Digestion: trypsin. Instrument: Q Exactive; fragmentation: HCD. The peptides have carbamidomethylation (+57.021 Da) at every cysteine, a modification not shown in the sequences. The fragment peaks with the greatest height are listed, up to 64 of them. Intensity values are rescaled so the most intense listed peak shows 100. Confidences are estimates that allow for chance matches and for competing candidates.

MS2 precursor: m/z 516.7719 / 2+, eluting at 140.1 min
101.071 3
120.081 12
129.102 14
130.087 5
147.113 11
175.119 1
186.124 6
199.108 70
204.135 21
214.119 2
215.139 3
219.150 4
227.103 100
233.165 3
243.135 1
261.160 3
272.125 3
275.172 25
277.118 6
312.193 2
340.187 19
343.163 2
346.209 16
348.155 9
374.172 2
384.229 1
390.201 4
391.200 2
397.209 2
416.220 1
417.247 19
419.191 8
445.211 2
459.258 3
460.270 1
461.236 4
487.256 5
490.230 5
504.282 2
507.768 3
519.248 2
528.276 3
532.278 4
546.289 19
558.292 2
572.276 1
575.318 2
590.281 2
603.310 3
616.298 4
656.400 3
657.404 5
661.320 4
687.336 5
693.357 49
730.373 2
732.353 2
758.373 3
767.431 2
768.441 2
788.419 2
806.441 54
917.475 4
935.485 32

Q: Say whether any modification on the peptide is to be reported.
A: None.

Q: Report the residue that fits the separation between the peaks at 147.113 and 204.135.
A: Spacing 57.022 -> glycine (G), residue mass 57.021.

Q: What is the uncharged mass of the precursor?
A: 1031.529 Da, the result of (m/z minus 1.00728) times 2.

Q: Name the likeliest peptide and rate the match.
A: PEIFEAAAGK (confidence 99%)

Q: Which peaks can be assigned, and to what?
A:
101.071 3 none
120.081 12 Imm-F
129.102 14 y1-H2O+
130.087 5 y1-NH3+
147.113 11 y1+
175.119 1 none
186.124 6 y2-H2O+
199.108 70 a2+
204.135 21 y2+
214.119 2 int(AAA)
215.139 3 int(EI-CO)
219.150 4 none
227.103 100 b2+
233.165 3 int(IF-CO)
243.135 1 int(EI)
261.160 3 int(IF)
272.125 3 int(EAA)
275.172 25 y3+
277.118 6 int(FE)
312.193 2 a3+
340.187 19 b3+
343.163 2 int(EAAA)
346.209 16 y4+
348.155 9 int(FEA)
374.172 2 none
384.229 1 none
390.201 4 int(EIF)
391.200 2 none
397.209 2 none
416.220 1 none
417.247 19 y5+
419.191 8 int(FEAA)
445.211 2 none
459.258 3 a4+
460.270 1 none
461.236 4 none
487.256 5 b4+
490.230 5 none
504.282 2 none
507.768 3 parent-H2O++
519.248 2 int(EIFE)
528.276 3 y6-H2O+
532.278 4 none
546.289 19 y6+
558.292 2 none
572.276 1 none
575.318 2 none
590.281 2 none
603.310 3 none
616.298 4 b5+
656.400 3 none
657.404 5 none
661.320 4 none
687.336 5 b6+
693.357 49 y7+
730.373 2 none
732.353 2 none
758.373 3 b7+
767.431 2 none
768.441 2 none
788.419 2 none
806.441 54 y8+
917.475 4 y9-H2O+
935.485 32 y9+

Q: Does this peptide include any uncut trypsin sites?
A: No missed cleavages.